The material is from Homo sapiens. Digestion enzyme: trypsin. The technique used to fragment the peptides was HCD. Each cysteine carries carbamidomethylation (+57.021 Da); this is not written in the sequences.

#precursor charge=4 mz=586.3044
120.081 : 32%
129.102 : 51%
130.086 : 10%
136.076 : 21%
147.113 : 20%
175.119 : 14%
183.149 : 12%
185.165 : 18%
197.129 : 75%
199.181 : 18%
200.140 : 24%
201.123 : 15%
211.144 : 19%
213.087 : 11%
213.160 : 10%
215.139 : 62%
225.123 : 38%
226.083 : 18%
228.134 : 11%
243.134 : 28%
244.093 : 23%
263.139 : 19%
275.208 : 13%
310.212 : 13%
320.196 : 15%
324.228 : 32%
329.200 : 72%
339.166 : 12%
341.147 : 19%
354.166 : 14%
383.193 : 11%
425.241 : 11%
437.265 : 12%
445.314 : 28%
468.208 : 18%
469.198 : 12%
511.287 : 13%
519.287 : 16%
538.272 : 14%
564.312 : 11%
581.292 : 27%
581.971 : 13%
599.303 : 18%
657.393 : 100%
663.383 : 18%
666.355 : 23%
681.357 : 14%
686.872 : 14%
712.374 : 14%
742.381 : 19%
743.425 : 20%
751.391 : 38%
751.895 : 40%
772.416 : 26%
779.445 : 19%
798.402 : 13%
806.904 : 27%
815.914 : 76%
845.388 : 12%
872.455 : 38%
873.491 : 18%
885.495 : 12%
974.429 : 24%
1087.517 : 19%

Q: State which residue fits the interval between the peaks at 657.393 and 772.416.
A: Gap of 115.023 observed, consistent with residue mass 115.027 for aspartate (D).

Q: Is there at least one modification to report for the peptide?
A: Yes, the following: deamidation on Q7.

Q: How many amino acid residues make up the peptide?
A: It contains 20 residues.

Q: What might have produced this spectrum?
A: ELENIIQ[+0.9840]ETEKELDPDGLKK (confidence 0.99)

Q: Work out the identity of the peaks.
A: 147.113: y1, 275.208: y2, 445.314: y4, 657.393: y6, 329.200: y6^2+, 772.416: y7, 885.495: y8, 686.872: y12^2+, 751.391: y13^2+, 815.914: y14^2+, 872.455: y15^2+, 581.971: y15^3+, 243.134: b2, 599.303: b5, 129.102: y1-H2O, 130.086: y1-NH3, 320.196: y6-H2O^2+, 742.381: y13-H2O^2+, 806.904: y14-H2O^2+, 225.123: b2-H2O, 354.166: b3-H2O, 468.208: b4-H2O, 469.198: b4-NH3, 581.292: b5-H2O, 215.139: a2, 200.140: int(NI-CO), 213.087: int(DP), 226.083: int(EN-H2O), 228.134: int(NI), 244.093: int(EN), 383.193: int(PDGL), 511.287: int(PDGLK), 751.895: y13^2+ isotope

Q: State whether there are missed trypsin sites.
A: 2; cleavage was missed after K11 and K19.

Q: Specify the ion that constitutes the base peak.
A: It is y6 at m/z 657.393: the last 6 residues (PDGLKK), charge 1+.